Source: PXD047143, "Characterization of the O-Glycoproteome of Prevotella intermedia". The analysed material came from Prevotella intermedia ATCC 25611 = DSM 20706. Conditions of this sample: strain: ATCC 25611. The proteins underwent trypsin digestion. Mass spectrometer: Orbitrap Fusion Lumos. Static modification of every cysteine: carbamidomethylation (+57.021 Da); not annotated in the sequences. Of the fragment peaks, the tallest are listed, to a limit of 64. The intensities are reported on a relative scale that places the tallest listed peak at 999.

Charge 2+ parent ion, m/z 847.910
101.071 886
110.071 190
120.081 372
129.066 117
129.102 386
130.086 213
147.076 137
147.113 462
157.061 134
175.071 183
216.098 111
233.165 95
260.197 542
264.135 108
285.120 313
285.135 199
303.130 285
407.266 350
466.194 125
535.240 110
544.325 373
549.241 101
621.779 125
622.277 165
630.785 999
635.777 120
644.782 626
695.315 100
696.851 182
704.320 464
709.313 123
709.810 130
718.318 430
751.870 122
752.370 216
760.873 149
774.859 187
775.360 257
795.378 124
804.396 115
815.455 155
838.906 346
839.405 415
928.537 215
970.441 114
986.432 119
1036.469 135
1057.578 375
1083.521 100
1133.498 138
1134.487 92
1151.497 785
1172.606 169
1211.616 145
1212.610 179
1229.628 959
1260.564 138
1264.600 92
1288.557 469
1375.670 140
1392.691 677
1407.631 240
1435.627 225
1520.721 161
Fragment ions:
- 147.113: y1 +K
- 260.197: y2 +L
- 407.266: y3 +F
- 544.325: y4 +H
- 815.455: y6 +RD
- 928.537: y7 +L
- 1057.578: y8 +E
- 1172.606: y9 +D
- 1229.628: y10 +G
- 1392.691: y11 +Y
- 696.851: y11 2+
- 760.873: y12 2+ +Q
- 804.396: y13 2+ +S
- 175.071: b2 +SS
- 303.130: b3 +Q
- 466.194: b4 +Y
- 1036.469: b9
- 1151.497: b10 +D
- 1288.557: b11 +H
- 644.782: b11 2+
- 1435.627: b12 +F
- 718.318: b12 2+
- 774.859: b13 2+ +L
- 129.102: y1-H2O
- 130.086: y1-NH3
- 1211.616: y10-H2O
- 1212.610: y10-NH3
- 1375.670: y11-NH3
- 751.870: y12-H2O 2+
- 752.370: y12-NH3 2+
- 157.061: b2-H2O
- 285.120: b3-H2O
- 635.777: b11-H2O 2+
- 709.313: b12-H2O 2+
- 709.810: b12-NH3 2+
- 147.076: a2
- 1260.564: a11
- 1407.631: a12
- 838.906: parent-H2O 2+
- 839.405: parent-NH3 2+
- 216.098: internal SQ
- 285.135: internal HF
- 101.071: Imm-Q
- 110.071: Imm-H
- 120.081: Imm-F
- 775.360: b13 2+ 13C
Sequences that fit:
1. SSQYGDELRDHFLK, confident
Chemical formula: C74H111N21O25
Calculated monoisotopic mass: 1693.8060 Da
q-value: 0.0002
Precursor neutral mass: 1693.805 Da
Order taken from the database: none